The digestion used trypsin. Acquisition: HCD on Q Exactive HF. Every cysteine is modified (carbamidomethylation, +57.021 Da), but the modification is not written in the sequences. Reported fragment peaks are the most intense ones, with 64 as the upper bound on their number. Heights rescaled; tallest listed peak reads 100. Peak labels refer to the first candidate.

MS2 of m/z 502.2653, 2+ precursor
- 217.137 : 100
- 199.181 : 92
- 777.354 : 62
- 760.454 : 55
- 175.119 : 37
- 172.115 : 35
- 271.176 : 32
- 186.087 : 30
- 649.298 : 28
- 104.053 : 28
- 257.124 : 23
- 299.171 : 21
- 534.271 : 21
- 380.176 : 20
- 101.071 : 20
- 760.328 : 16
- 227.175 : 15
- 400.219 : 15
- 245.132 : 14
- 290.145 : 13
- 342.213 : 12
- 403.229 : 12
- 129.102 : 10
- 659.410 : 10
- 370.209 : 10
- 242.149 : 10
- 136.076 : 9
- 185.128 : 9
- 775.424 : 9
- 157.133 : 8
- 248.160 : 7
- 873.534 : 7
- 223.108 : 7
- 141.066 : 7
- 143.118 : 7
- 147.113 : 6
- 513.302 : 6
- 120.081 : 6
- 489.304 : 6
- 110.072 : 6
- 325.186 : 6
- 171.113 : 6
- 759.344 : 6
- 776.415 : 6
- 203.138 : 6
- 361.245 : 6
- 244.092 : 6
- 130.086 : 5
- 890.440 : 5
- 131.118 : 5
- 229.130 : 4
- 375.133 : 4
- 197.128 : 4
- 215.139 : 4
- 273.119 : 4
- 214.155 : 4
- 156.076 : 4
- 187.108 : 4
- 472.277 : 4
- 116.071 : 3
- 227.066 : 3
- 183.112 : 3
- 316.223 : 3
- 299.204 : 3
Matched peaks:
- 175.119: y1
- 290.145: y2
- 403.229: y3
- 534.271: y4
- 649.298: y5
- 777.354: y6
- 890.440: y7
- 227.175: b2
- 273.119: y2-NH3
- 759.344: y6-H2O
- 760.328: y6-NH3
- 380.176: y6-H2O^2
- 199.181: a2
- 375.133: int QDM
- 101.071: immonium Q
- 104.053: immonium M
Suggested sequence: LIQDMIDR (99%)
PTMs: none; Theoretical neutral mass: 1002.5168 Da; Precursor error: -0.8 ppm; Bonds covered: 7 of 7; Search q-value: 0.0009; Observed mass: 1002.516 Da; Residues whose order the peaks leave open: none